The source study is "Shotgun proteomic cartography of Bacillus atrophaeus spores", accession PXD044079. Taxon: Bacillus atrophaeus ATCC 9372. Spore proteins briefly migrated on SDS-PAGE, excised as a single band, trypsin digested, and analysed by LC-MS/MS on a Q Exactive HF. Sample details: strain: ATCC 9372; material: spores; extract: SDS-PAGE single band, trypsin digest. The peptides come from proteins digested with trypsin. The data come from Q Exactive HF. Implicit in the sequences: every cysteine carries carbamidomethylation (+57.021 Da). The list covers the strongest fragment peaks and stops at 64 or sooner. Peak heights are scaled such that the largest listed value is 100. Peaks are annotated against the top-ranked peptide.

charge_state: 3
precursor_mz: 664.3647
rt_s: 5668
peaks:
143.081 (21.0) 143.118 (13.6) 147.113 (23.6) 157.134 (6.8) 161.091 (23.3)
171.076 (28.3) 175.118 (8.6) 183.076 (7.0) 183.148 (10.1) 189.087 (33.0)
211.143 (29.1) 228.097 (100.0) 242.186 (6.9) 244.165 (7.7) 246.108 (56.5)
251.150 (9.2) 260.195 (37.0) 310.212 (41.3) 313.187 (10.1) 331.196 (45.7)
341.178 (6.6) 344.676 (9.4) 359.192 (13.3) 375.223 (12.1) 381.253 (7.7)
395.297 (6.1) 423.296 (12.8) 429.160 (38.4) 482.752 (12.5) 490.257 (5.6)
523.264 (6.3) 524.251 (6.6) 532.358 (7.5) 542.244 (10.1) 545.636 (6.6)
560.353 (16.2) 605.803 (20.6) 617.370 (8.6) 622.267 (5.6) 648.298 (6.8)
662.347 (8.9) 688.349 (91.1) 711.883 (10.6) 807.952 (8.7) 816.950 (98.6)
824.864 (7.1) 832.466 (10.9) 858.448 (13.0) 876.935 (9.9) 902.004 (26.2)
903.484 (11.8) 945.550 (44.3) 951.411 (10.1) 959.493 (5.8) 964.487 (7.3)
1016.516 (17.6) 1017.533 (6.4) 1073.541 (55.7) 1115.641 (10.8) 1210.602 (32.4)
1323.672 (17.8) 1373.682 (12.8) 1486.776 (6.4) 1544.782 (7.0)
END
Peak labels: {"y1 +K": 147.113, "y2 +I": 260.195, "y3 +D": 375.223, "y4 +D": 490.257, "y6 +PT": 688.349, "y6(2+)": 344.676, "y8 +GI": 858.448, "y9 +T": 959.493, "y10 +G": 1016.516, "y11 +G": 1073.541, "y12 +H": 1210.602, "y12(2+)": 605.803, "y13 +L": 1323.672, "y13(2+)": 662.347, "y14(2+) +V": 711.883, "y16(2+) +PL": 816.950, "y18(2+) +GL": 902.004, "b2 +ST": 189.087, "b3 +G": 246.108, "b4 +L": 359.192, "y2-H2O": 242.186, "y16-H2O(2+)": 807.952, "b2-H2O": 171.076, "b3-H2O": 228.097, "b4-H2O": 341.178, "a2": 161.091, "a4": 331.196, "internal-LP-CO": 183.148, "internal-LP": 211.143, "internal-LH": 251.150, "internal-PLV": 310.212, "internal-LPLV": 423.296, "internal-PTDD": 429.160, "internal-PTDDI": 542.244, "internal-PLVLH": 560.353}
Best hit: STGLPLVLHGGTGIPTDDIK (99%)
Elemental formula: C88H147N23O29
Calculated monoisotopic mass: 1990.0735 Da
Precursor error: -0.6 ppm
Share of listed intensity explained: 77%
Bonds covered: 15 of 19
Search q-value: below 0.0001
Stretches of unproven order: S1-T2, P5-L6, G13-I14, P15-T16